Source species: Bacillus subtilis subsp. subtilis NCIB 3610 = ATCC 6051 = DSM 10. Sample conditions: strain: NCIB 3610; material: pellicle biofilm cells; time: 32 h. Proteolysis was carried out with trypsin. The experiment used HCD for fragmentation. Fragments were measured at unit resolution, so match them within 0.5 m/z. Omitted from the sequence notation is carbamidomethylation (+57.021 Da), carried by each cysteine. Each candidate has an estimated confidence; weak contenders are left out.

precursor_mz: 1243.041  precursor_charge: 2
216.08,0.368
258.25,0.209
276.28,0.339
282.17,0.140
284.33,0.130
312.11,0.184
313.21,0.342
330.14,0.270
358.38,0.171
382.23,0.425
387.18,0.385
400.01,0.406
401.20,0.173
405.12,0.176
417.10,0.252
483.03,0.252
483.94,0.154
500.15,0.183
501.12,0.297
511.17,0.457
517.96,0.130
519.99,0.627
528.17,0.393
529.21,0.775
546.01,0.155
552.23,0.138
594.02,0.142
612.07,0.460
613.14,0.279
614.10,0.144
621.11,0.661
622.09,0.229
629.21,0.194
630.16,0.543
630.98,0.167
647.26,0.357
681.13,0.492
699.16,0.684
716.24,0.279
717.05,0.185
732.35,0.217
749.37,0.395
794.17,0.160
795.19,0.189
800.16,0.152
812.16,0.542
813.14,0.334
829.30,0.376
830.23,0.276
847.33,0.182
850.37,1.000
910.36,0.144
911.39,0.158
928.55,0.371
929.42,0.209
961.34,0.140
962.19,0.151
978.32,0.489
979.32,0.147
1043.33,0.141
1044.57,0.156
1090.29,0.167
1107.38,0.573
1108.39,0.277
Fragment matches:
m/z 276.28: y2 +EK
m/z 405.12: y3 +E
m/z 519.99: y4 +D
m/z 621.11: y5 +T
m/z 749.37: y6 +Q
m/z 850.37: y7 +T
m/z 978.32: y8 +Q
m/z 1107.38: y9 +E
m/z 216.08: b2 +QS
m/z 330.14: b3 +N
m/z 417.10: b4 +S
m/z 546.01: b5 +E
m/z 647.26: b6 +T
m/z 847.33: b8 +SL
m/z 732.35: y6-NH3
m/z 312.11: b3-H2O
m/z 528.17: b5-H2O
m/z 529.21: b5-NH3
m/z 629.21: b6-H2O
m/z 630.16: b6-NH3
m/z 716.24: b7-H2O
m/z 829.30: b8-H2O
m/z 928.55: b9-H2O
m/z 1043.33: b10-H2O
m/z 1044.57: b10-NH3
m/z 961.34: y8-NH3 or y17-H2O(2+)
m/z 622.09: y5 M+1
m/z 630.98: b6-NH3 M+1
m/z 979.32: y8 M+1
m/z 1108.39: y9 M+1
Assignment: QSNSETSLVDTSEEQTQTDEEK
P(correct): 99%
Calculated mass: 2484.0623 Da
Bond coverage: 14 of 21
Protein match: ESX secretion system protein YukC (yukC, P71070)
Residues: 388-409
Measured neutral mass: 2484.067 Da
Residues the ladder does not order: Q1-S2, S7-L8, V9-E13, E21-K22